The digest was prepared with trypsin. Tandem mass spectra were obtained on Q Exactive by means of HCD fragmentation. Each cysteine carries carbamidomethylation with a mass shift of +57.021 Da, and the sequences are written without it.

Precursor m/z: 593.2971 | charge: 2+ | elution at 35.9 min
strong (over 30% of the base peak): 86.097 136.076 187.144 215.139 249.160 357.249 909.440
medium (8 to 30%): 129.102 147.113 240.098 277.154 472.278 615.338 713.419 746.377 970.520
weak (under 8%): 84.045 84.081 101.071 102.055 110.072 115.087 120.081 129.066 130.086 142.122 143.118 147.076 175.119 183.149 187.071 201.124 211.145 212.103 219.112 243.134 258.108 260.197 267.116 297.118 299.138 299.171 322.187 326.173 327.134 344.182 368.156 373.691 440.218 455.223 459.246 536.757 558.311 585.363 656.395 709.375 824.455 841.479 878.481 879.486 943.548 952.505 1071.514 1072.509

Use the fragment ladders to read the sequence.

Converting the precursor at m/z 593.2971 (2+) to neutral mass gives 1184.580 Da.

y series | from C-terminus | start H2O + H+ (19.018):
y1 175.119: +156.101 = R
y2 322.187: +147.068 = F
y3 459.246: +137.059 = H
y4 558.311: +99.065 = V
y5 615.338: +57.027 = G
y6 746.377: +131.039 = M
y7 909.440: +163.063 = Y
y8 1072.509: +163.069 = Y
Gap from the last y ion to MH+: 113.08 = L/I

The b series is read from the N-terminus and starts from a proton (1.007):
b2 277.154: +276.147 = a gap that fits L/I + Y (order open)
b3 440.218: +163.064 = Y

The matched peptide is LYYMGVHFR, calculated mass 1184.580 Da. Caveat: nothing in these steps tells L from I.

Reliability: very strong
Peak identities: 86.097: imm(L/I), 110.072: imm(H), 120.081: imm(F), 136.076: imm(Y), 175.119: y1, 249.160: a2, 277.154: b2, 299.138: internal YY-CO, 322.187: y2, 327.134: internal YY, 373.691: y6 2+, 440.218: b3, 455.223: y7 2+, 459.246: y3, 536.757: y8 2+, 558.311: y4, 615.338: y5, 746.377: y6, 909.440: y7, 1072.509: y8